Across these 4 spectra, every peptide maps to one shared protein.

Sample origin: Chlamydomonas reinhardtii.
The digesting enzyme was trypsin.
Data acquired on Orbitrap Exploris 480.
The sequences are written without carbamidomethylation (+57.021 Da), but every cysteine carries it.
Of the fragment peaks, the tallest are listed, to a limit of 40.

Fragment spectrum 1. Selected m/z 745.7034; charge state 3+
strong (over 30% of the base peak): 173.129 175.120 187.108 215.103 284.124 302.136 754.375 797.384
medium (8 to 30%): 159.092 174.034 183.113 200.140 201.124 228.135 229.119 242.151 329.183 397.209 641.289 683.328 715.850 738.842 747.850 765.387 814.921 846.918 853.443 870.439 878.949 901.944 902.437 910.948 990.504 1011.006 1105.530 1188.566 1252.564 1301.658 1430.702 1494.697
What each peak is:
173.13  internal SI-CO
175.12  y(1)
183.11  internal SI-H2O
187.11  a(2)
200.14  internal QV-CO
201.12  internal SI
215.10  b(2)
228.14  internal QV
229.12  internal VE
242.15  internal IQ
284.12  b(3)-H2O
302.14  b(3)
329.18  internal SIQ
397.21  b(4)-H2O
641.29  y(5)
683.33  y(11)++
715.85  y(12)-CH4SO++
738.84  y(12)-H2O++
747.85  y(12)++
754.38  y(6)
765.39  y(13)-CH4SO++
797.38  y(13)++
814.92  y(14)-CH4SO++
846.92  y(14)++
853.44  y(7)
878.95  y(15)-CH4SO++
901.94  y(15)-H2O++
902.44  y(15)-NH3++
910.95  y(15)++
990.50  y(8)
1011.01  y(17)++
1105.53  y(9)
1188.57  y(10)-CH4SO
1252.56  y(10)
1301.66  y(11)-CH4SO
1430.70  y(12)-CH4SO
1494.70  y(12)
Leading candidate: DVSIQVVELM(ox)DHVLSTYDR
P(correct): 0.99

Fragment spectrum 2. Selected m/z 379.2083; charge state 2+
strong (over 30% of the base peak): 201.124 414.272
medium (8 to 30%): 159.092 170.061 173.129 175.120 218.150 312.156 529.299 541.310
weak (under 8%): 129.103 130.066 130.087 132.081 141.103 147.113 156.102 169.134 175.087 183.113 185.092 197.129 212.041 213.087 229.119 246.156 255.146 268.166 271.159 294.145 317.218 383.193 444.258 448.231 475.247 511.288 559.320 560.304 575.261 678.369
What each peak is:
129.10  y(1)-H2O
130.09  y(1)-NH3
147.11  y(1)
169.13  internal PV-CO
185.09  internal DP-CO
197.13  internal PV
201.12  a(2)
213.09  internal DP
218.15  y(2)
229.12  b(2)
268.17  internal PVA
312.16  internal DPV
317.22  y(3)
383.19  internal DPVA
414.27  y(4)
511.29  y(5)-H2O
529.30  y(5)
Leading candidate: DIDPVAK
P(correct): 0.99

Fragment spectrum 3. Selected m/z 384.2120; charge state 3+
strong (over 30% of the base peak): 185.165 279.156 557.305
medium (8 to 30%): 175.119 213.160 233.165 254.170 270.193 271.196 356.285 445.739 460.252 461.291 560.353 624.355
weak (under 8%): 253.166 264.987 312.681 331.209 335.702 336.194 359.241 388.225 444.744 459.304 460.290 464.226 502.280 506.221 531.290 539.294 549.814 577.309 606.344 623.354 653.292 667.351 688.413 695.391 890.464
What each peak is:
175.12  y(1)
233.17  a(2)
335.70  y(6)-H2O++
336.19  y(6)-NH3++
388.23  y(7)++
445.74  y(8)++
459.30  y(4)
502.28  y(9)++
560.35  y(5)
688.41  y(6)
890.46  y(8)
Leading candidate: FLDSQTGVKR
P(correct): 0.99

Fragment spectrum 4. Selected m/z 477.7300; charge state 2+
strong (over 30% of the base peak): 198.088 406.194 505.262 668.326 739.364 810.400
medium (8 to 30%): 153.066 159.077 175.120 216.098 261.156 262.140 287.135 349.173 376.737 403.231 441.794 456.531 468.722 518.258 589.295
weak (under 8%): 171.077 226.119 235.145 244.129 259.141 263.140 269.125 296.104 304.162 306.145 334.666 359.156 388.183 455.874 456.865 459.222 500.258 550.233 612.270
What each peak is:
159.08  internal SA
198.09  b(3)-H2O
216.10  b(3)
235.15  internal YV-CO
244.13  y(2)-H2O
259.14  a(4)
262.14  y(2)
263.14  internal YV
269.13  b(4)-H2O
287.14  b(4)
306.15  internal AAY
334.67  y(6)++
349.17  y(3)
359.16  internal VGSD
388.18  y(4)-H2O
406.19  y(4)
468.72  p-H2O++
505.26  y(5)
668.33  y(6)
739.36  y(7)
810.40  y(8)
Leading candidate: GSAAYVGSDK
P(correct): 0.99

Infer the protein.
NADH:ubiquinone reductase (non-electrogenic) (CHLRE_19g750547v5, A0A2K3CNE3).

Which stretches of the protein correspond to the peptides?
DIDPVAK (155-161), DVSIQVVELMDHVLSTYDR (278-296), FLDSQTGVKR (462-471), GSAAYVGSDK (572-581).

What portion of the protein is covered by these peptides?
Coverage by residue: 46 of 635 (7%).